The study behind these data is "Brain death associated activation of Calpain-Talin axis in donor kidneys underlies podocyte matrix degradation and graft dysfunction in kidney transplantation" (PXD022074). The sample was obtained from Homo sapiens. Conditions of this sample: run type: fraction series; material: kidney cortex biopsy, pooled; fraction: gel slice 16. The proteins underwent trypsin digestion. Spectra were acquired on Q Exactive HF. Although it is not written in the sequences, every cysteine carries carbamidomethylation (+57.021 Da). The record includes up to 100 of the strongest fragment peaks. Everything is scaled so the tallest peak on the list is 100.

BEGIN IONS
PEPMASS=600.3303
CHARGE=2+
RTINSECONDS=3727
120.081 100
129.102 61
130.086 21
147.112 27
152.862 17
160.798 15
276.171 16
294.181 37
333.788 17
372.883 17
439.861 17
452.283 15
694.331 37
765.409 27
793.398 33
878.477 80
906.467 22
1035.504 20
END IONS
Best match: [+42.0106]-SRGFGFVLFK
Confidence in the match: doubtful, 35%
Other candidates: something unlisted (leaning, 65%)
Peak assignments: 120.081: imm(F), 129.102: y1-H2O+, 694.331: b6+, 294.181: y2+, 793.398: b7+, 147.112: y1+, 130.086: y1-NH3+, 276.171: y2-H2O+